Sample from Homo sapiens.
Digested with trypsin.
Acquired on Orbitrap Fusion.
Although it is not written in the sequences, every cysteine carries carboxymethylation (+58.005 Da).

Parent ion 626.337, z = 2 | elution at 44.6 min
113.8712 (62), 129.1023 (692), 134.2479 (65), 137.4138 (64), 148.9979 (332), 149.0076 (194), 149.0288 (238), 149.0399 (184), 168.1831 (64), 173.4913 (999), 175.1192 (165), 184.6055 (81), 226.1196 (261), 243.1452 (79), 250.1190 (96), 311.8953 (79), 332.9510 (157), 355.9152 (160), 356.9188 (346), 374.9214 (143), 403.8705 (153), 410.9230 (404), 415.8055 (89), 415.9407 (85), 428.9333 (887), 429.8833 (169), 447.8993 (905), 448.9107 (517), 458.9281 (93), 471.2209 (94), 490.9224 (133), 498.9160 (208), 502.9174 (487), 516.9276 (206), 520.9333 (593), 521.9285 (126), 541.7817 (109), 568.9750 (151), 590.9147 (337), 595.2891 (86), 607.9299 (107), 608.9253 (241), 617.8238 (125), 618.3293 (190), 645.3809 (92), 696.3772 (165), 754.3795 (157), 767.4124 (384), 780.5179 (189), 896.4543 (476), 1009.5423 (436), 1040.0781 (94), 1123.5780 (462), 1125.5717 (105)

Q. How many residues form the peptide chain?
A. Residues: 11.

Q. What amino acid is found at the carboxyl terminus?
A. Arginine (R)

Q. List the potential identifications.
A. KNLEATYGTVR, 99%

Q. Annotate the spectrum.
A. y(1) at 175.1192, b(2)-NH3 at 226.1196, b(2) at 243.1452, precursor-NH3++ at 617.8238, precursor-NH3++ isotope at 618.3293, y(6) at 696.3772, y(7) at 767.4124, y(8) at 896.4543, y(9) at 1009.5423, y(10) at 1123.5780

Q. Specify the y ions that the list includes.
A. y1, y6, y7, y8, y9 and y10.

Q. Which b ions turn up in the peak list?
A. b2.